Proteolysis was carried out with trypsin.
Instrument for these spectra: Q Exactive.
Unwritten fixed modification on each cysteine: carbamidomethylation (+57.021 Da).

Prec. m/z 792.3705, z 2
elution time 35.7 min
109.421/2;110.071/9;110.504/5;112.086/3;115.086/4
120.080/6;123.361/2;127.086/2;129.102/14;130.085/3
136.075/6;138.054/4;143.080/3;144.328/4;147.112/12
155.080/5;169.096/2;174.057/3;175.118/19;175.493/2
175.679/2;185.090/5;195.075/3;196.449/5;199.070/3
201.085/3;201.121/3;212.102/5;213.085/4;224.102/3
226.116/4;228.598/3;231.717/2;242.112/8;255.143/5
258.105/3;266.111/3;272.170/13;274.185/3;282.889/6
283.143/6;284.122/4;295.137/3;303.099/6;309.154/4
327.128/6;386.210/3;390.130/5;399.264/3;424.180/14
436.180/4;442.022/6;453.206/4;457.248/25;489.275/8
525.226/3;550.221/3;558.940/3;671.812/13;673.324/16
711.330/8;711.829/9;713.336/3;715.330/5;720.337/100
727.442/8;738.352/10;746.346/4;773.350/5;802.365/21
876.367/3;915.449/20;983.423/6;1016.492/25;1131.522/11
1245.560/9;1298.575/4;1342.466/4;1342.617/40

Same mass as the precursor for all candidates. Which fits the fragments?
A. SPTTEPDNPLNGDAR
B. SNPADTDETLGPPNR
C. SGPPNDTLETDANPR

C: SGPPNDTLETDANPR.

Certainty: 0.99
Annotation: 112.086 Imm-R-NH3 | 127.086 int. GP-CO | 155.080 int. GP | 175.118 y1 | 212.102 int. PN | 224.102 b3-H2O | 242.112 b3 | 255.143 y2-NH3 | 272.170 y2 | 309.154 int. PPN | 327.128 int. PND | 386.210 y3 | 424.180 int. PPND | 436.180 b5-NH3 | 453.206 b5 | 457.248 y4 | 525.226 int. PPNDT | 550.221 b6-H2O | 671.812 y12 2+ | 673.324 y6 | 711.330 y13-H2O 2+ | 711.829 y13-NH3 2+ | 720.337 y13 2+ | 802.365 y7 | 915.449 y8 | 1016.492 y9 | 1131.522 y10 | 1245.560 y11 | 1342.617 y12